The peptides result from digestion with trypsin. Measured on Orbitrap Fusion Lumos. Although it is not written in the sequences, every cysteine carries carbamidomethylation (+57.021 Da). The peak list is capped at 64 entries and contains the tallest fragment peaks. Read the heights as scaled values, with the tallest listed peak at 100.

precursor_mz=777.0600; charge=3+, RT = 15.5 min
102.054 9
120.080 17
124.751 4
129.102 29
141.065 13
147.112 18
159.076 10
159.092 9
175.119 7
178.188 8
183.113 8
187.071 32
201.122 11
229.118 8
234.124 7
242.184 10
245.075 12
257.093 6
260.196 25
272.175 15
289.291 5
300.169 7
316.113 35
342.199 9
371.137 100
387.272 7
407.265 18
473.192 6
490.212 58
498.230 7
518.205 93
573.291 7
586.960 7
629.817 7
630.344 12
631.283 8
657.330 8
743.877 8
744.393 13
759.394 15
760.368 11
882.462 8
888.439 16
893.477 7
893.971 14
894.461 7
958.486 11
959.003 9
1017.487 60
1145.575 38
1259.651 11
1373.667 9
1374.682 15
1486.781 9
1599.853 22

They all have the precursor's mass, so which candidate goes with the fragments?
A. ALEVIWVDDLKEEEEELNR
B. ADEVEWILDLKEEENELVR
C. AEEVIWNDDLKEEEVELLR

B, that is, ADEVEWILDLKEEENELVR. How many b and y ions does each candidate match? 1 for A, 14 for B and 4 for C.

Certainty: high, 99%
Assigned peaks: 102.05 -> immonium E, 159.08 -> a2+, 159.09 -> immonium W, 175.12 -> y1+, 187.07 -> b2+, 316.11 -> b3+, 342.20 -> internal-ILD, 387.27 -> y3+, 573.29 -> y9++, 743.88 -> y12++, 759.39 -> y6+, 888.44 -> y7+, 893.48 -> y14++, 1017.49 -> y8+, 1145.58 -> y9+, 1373.67 -> y11+, 1486.78 -> y12+, 1599.85 -> y13+